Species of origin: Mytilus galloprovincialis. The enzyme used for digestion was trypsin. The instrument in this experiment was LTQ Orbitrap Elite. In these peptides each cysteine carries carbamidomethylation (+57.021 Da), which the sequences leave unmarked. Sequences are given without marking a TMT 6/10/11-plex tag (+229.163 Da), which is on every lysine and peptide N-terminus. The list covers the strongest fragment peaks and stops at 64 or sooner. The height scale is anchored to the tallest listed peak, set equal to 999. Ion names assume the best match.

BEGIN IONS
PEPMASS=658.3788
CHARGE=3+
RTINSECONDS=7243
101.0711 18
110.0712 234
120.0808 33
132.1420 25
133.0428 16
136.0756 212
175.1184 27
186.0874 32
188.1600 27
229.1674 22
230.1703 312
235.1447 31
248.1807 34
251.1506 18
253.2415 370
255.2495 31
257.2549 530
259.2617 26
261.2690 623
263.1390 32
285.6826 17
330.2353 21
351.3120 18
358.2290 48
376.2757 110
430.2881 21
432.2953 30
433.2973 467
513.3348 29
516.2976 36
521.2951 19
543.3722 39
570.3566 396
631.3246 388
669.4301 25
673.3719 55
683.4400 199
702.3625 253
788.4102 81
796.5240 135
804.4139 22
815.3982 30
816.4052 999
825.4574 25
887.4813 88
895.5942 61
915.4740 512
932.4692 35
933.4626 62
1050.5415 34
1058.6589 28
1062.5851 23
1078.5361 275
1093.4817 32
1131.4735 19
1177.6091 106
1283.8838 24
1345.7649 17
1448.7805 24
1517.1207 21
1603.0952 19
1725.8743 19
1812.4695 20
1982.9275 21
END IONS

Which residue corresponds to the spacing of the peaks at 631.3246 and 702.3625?
The distance between the peaks is 71.0379, which fits the residue mass of alanine (A), 71.0371.

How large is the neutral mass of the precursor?
That works out to 1972.115 Da: (m/z − 1.00728) × 3.

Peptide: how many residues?
15 residues.

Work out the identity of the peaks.
110.07,Imm-H
136.08,Imm-Y
186.09,int(AN)
230.17,cleaved tag
235.14,int(VY-CO)
251.15,int(LH)
263.14,int(VY)
285.68,y3 2+
330.24,a2
358.23,b2
376.28,y1
433.30,y2
516.30,b4
570.36,y3
631.32,b5
683.44,y4
702.36,b6
788.41,a7
796.52,y5
816.41,b7
887.48,a8
895.59,y6
915.47,b8
1050.54,a9
1058.66,y7
1078.54,b9
1177.61,b10

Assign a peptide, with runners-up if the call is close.
GAGTDANVYVILHGK 0.99

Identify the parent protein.
Arachidonate 5-lipoxygenase (MGAL_10B062342, A0A8B6CA31), residues 15 to 29.

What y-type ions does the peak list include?
y1, y2, y3, y4, y5, y6 and y7.

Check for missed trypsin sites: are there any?
There are none.

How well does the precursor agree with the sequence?
Calculated m/z: 658.3789; error: -0.1 ppm.